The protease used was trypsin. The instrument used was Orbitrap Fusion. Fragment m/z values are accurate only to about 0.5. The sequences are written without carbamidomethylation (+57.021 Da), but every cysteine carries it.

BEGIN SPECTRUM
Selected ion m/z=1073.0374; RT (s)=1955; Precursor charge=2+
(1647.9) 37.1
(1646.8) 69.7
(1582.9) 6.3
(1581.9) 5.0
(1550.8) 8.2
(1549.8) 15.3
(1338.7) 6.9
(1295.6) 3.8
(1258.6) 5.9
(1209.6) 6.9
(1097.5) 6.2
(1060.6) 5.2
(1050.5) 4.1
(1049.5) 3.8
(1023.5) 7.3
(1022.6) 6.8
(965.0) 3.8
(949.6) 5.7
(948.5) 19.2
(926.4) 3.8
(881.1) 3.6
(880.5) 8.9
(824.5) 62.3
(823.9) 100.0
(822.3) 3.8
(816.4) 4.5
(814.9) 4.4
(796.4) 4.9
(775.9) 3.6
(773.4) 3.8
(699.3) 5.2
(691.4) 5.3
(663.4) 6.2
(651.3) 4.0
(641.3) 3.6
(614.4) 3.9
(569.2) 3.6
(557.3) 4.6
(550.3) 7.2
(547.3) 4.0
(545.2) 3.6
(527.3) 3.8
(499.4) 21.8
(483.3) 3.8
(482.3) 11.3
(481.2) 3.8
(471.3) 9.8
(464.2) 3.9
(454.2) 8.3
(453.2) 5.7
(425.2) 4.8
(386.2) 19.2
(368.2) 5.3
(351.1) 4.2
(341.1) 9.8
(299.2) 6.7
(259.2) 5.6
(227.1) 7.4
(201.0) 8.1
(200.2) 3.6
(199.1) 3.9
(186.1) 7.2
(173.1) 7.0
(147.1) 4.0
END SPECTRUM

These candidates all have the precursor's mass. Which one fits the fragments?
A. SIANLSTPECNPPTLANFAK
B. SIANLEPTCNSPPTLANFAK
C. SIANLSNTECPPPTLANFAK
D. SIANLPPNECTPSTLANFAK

Best fit: D
Matched b and y fragment ions: 9 for A, 9 for B, 9 for C and 14 for D.

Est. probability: 0.99
Marked peaks: 823.9 [y15^2], 1646.8 [y15], 1647.9 [y15+i], 499.4 [b5], 386.2 [b4], 948.5 [y9], 1549.8 [y14], 482.3 [b5-NH3], 471.3 [a5], 880.5 [y16^2], 1550.8 [y14+i], 201.0 [b2], 550.3 [y5], 173.1 [a2], 1338.7 [y12], 1209.6 [y11], 663.4 [y6], 949.6 [y9+i], 368.2 [b4-H2O], 814.9 [y15-H2O^2], 147.1 [y1], 1049.5 [y10], 481.2 [b5-H2O], 483.3 [b5-NH3+i]